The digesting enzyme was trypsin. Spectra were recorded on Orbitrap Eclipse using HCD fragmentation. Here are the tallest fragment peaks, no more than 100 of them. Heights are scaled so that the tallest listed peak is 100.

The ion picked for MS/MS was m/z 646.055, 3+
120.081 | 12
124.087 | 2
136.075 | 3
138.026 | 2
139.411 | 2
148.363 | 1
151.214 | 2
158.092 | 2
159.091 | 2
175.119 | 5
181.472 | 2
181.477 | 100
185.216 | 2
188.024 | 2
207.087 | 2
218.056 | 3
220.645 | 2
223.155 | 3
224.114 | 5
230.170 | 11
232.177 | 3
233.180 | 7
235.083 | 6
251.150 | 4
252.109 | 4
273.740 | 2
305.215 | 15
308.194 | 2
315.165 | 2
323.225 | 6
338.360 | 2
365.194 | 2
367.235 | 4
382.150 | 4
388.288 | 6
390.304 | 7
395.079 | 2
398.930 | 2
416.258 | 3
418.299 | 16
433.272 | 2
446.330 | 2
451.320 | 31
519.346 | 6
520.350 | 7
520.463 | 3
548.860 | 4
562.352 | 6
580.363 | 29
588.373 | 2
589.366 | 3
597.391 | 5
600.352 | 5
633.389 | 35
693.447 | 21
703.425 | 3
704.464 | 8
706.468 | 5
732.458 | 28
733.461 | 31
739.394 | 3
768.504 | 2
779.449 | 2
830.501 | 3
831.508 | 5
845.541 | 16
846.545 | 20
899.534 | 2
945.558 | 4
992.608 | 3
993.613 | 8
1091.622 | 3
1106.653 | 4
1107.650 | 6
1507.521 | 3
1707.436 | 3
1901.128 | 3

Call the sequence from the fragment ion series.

Charge 3+ and m/z 646.055 put the neutral mass of the precursor at 1935.143 Da.

y series, read from the C-terminus, starting from water plus a proton (19.018):
y1 451.320: +432.302 = K(+304.21)
y2 580.363: +129.043 = E
y3 693.447: +113.084 = L/I
y4 830.501: +137.054 = H
y6 1091.622: +261.121 = a gap that could be F + N
The last y ion falls 844.53 short of MH+, which corresponds to a gap that this step does not resolve

Starting from a proton (1.007), the b series reads from the N-terminus:
b1 418.299: +417.292 = L/I with the terminal +304.21
b2 519.346: +101.047 = T
b3 633.389: +114.043 = N
b4 732.458: +99.069 = V
b5 845.541: +113.083 = L/I
b6 992.608: +147.067 = F
b7 1106.653: +114.045 = N

The match is the peptide (+304.21)-LTNVLFNHLEK(+304.21). Its calculated mass is 1935.144 Da. Note that the steps do not separate L from I.

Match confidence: 99%
Fragment matches: 120.081 = imm(F), 305.215 = intact tag, 315.165 = TNV internal, 365.194 = NHL internal, 390.304 = a1, 418.299 = b1, 451.320 = y1, 519.346 = b2, 562.352 = y2-H2O, 580.363 = y2, 633.389 = b3, 693.447 = y3, 704.464 = a4, 732.458 = b4, 830.501 = y4, 845.541 = b5, 992.608 = b6, 1091.622 = y6, 1106.653 = b7, 1107.650 = b7+i